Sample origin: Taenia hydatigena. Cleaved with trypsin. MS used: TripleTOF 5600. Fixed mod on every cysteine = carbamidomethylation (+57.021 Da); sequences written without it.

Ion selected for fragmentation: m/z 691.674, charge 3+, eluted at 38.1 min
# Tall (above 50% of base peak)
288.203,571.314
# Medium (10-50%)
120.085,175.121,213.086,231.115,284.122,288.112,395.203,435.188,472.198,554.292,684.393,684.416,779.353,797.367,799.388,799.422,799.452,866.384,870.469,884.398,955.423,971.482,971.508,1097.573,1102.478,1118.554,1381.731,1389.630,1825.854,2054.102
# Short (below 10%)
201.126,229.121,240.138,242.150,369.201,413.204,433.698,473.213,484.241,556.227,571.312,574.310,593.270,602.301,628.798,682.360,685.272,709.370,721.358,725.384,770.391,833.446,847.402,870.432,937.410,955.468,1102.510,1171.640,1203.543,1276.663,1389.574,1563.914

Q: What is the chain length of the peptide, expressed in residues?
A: 19 residues in total.

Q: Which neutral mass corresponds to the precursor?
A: 2072.000 Da, obtained as 3 × (m/z − 1.00728).

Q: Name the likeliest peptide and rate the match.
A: LQDDPDLSAFTADIPADLR
Confidence in the match: 0.99

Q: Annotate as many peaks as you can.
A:
175.121  y(1)
288.203  y(2)
571.314  y(5)
684.393  y(6)
799.422  y(7)
870.469  y(8)
971.508  y(9)
1276.663  y(12)
242.150  b(2)
472.198  b(4)
797.367  b(7)
884.398  b(8)
955.423  b(9)
1102.510  b(10)
1203.543  b(11)
1389.630  b(13)
229.121  y(4)-NH3²⁺
554.292  y(5)-NH3
971.482  y(18)-H2O²⁺
779.353  b(7)-H2O
866.384  b(8)-H2O
937.410  b(9)-H2O
213.086  int DP
284.122  int PAD
413.204  int PDLS
435.188  int FTAD
484.241  int PDLSA